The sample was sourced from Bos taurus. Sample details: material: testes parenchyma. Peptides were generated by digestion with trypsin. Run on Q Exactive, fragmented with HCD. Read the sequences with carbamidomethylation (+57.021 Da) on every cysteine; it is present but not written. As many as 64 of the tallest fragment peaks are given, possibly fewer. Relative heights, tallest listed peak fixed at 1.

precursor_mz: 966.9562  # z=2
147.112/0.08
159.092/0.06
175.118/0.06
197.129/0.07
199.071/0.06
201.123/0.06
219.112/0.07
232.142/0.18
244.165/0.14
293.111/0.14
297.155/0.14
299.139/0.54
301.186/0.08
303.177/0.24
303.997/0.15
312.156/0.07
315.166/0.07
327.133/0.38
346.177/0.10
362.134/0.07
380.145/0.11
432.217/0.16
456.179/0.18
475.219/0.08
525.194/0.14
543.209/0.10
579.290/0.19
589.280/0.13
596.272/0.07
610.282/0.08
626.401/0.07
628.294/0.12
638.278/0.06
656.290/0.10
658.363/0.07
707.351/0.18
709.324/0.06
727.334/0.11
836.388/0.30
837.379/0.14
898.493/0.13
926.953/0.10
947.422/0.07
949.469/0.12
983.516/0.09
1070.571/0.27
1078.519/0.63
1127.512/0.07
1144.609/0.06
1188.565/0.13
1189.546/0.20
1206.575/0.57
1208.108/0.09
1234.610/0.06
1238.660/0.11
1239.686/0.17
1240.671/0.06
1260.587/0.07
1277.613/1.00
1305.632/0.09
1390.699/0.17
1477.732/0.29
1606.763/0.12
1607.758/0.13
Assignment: YYESLAQLEEQFEAGR
Estimated confidence: 0.99
PTMs: none | Molecular formula: C86H125N21O30 | Calculated mass: 1931.8901 Da | Bond coverage: 13 of 15 | Protein match: Amine oxidase [copper-containing] 3 (AOC3, Q9TTK6) | Position in protein: 270-285 | Order not shown by the fragments: L8-E9
Identified fragments:
ion	m/z
y1	175.12
int. SL	201.12
y2	232.14
int. YE	293.11
a2	299.14
y3	303.18
b2	327.13
int. YES-H2O	362.13
int. YES	380.15
y4	432.22
b3	456.18
b4-H2O	525.19
b4	543.21
y5	579.29
a5	628.29
b5-H2O	638.28
b5	656.29
y6	707.35
b6-H2O	709.32
b6	727.33
y7	836.39
b7-H2O	837.38
y8-H2O	947.42
y9	1078.52
y10-H2O	1188.57
y10-NH3	1189.55
y10	1206.58
y11-NH3	1260.59
y11	1277.61
y12	1390.70
y13	1477.73
y14	1606.76
y14 isotope	1607.76